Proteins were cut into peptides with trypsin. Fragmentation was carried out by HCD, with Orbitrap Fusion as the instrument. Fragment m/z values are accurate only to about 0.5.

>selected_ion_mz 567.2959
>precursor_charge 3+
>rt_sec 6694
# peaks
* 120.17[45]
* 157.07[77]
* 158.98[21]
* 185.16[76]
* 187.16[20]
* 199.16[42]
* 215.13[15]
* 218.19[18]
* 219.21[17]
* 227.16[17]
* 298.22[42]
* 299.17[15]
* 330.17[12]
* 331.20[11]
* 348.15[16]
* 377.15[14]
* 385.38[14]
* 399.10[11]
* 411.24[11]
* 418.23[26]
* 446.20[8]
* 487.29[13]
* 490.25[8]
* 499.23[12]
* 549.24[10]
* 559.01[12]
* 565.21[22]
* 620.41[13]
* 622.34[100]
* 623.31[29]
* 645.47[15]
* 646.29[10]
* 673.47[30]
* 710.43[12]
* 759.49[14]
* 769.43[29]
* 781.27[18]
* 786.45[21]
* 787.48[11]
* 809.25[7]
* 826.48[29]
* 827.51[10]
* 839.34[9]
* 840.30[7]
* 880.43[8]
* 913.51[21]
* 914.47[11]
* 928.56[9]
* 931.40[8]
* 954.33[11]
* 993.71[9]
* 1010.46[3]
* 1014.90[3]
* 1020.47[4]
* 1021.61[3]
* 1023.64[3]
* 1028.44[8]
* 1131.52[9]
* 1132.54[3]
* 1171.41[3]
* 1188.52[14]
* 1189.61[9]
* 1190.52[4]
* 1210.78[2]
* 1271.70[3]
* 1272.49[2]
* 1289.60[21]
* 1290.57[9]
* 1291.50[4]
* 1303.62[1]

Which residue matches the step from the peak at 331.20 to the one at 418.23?
The spacing comes out at 87.03. That corresponds to serine (S), residue mass 87.03.

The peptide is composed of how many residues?
17 amino acid residues.

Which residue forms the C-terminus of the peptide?
Lysine, K.

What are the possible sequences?
AILITGCDSGFGFSLAK
Chance of being right: 99%

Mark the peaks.
120.17: F immonium; 157.07: a2; 185.16: b2; 218.19: y2; 298.22: b3; 331.20: y3; 385.38: y7 2+ or b8-H2O 2+; 411.24: b4; 418.23: y4; 565.21: y5; 622.34: y6; 623.31: y6 13C; 645.47: y13 2+; 769.43: y7; 826.48: y8; 827.51: y8 13C; 913.51: y9; 914.47: y9 13C; 931.40: b10; 1010.46: y10-H2O; 1028.44: y10; 1131.52: y11; 1132.54: y11 13C; 1188.52: y12; 1189.61: y12 13C; 1289.60: y13; 1290.57: y13 13C

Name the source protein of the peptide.
D-beta-hydroxybutyrate dehydrogenase, mitochondrial (Bdh1, Q80XN0), residues 57 to 73.

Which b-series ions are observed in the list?
b2, b3, b4 and b10.

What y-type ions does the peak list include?
y2, y3, y4, y5, y6, y7, y8, y9, y10, y11, y12 and y13.